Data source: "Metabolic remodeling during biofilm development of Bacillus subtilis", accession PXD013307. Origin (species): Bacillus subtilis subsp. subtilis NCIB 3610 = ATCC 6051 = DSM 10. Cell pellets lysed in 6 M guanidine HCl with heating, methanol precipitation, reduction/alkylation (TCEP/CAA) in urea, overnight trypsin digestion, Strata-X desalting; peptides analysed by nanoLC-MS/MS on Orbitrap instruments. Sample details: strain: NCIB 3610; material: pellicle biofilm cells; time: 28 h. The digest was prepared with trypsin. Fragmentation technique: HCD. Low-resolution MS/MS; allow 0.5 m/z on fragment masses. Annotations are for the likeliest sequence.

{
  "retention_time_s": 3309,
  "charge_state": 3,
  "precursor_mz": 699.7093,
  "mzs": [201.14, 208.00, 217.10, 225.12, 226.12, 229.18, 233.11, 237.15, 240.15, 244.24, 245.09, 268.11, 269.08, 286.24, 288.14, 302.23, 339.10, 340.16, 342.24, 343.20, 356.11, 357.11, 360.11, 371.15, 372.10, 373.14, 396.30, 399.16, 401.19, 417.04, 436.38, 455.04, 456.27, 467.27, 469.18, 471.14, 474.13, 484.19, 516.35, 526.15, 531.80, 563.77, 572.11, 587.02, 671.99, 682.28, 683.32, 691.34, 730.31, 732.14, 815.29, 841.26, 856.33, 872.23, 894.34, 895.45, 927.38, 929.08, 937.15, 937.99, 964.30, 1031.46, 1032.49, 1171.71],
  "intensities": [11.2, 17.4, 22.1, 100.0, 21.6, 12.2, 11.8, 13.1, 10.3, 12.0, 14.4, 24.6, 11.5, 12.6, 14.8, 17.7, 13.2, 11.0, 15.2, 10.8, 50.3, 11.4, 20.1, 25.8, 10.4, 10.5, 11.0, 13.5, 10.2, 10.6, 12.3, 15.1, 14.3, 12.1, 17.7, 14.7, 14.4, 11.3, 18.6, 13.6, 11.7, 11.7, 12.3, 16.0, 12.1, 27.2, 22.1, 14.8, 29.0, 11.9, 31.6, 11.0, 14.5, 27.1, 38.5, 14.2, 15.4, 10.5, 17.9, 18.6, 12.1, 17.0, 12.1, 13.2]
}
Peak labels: 288.14 -> y_2, 401.19 -> y_3, 201.14 -> y_3(2+), 894.34 -> y_7, 1031.46 -> y_8, 516.35 -> y_8(2+), 730.31 -> y_13(2+), 815.29 -> y_15(2+), 937.15 -> y_17(2+), 225.12 -> b_2, 356.11 -> b_3, 469.18 -> b_4, 526.15 -> b_5, 357.11 -> b_3 13C, 895.45 -> y_7 13C, 1032.49 -> y_8 13C
Call: SHMIGLSLGGLHTMNFLLR
Est. probability: 99%
Next best: none found
PTMs: none | Bond coverage: 9 of 18 | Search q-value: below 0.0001 | Observed mass: 2096.106 Da | Order not fixed by the main ion series: S1-H2, S7-L11, T13-F16, L18-R19